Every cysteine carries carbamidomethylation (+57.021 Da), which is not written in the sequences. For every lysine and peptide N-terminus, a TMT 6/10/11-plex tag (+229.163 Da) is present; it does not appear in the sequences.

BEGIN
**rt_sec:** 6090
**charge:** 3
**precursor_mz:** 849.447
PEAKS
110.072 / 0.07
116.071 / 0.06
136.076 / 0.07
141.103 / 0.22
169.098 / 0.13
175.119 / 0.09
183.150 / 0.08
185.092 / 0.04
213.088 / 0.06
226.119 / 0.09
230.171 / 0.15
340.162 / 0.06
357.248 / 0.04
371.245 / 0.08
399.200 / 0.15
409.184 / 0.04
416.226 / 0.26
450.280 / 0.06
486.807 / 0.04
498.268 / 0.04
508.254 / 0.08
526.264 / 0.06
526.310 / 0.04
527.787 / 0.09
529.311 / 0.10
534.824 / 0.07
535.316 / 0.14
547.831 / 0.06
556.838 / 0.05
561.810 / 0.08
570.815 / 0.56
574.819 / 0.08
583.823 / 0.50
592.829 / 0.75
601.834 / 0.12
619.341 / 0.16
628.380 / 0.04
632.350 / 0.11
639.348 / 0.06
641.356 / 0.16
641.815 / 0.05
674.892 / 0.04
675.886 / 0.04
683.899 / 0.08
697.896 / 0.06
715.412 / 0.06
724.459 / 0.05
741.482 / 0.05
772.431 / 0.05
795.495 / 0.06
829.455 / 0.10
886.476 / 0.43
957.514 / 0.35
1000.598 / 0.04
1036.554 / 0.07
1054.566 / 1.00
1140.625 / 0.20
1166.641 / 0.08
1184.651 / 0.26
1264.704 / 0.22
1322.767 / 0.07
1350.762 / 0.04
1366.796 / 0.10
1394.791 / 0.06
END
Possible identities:
- LRLEASTS(ph)DPLPAGGGSVLPGSR [medium]
- LRLEAST(ph)SDPLPAGGGSVLPGSR [very low]
Source protein: PH and SEC7 domain-containing protein 1 (Psd, Q5DTT2)
Species: Mus musculus
Precursor neutral mass: 2545.319 Da
Marked peaks (first sequence):
141.103,internal-PA-CO
169.098,internal-PA
175.119,y1
185.092,internal-DP-CO
213.088,internal-DP
226.119,internal-PAG
230.171,tag ion
340.162,internal-PAGGG
371.245,b4^2+
399.200,y4-NH3
416.226,y4
450.280,b6^2+
527.787,y12^2+
529.311,y5
535.316,b8-H3PO4^2+
592.829,b9-H3PO4^2+
628.380,y6
641.356,b10-H3PO4^2+
641.815,b9^2+
697.896,b11-H3PO4^2+
715.412,y7
724.459,b4-NH3
741.482,b4
772.431,y8
795.495,b5-NH3
829.455,y9
886.476,y10
957.514,y11
1000.598,b7
1036.554,y12-H2O
1054.566,y12
1184.651,b9-H3PO4
1264.704,y14
1394.791,b11-H3PO4

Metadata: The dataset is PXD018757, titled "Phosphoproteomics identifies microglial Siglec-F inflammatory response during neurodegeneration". Material from Mus musculus was analysed. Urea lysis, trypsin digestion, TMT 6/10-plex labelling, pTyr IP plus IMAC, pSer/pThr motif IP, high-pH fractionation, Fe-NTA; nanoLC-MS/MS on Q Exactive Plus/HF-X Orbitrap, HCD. Recorded for this sample: method: TMT labelled, phosphopeptide enrichment, LC-MS/MS. The digest was prepared with trypsin. The technique used to fragment the peptides was HCD.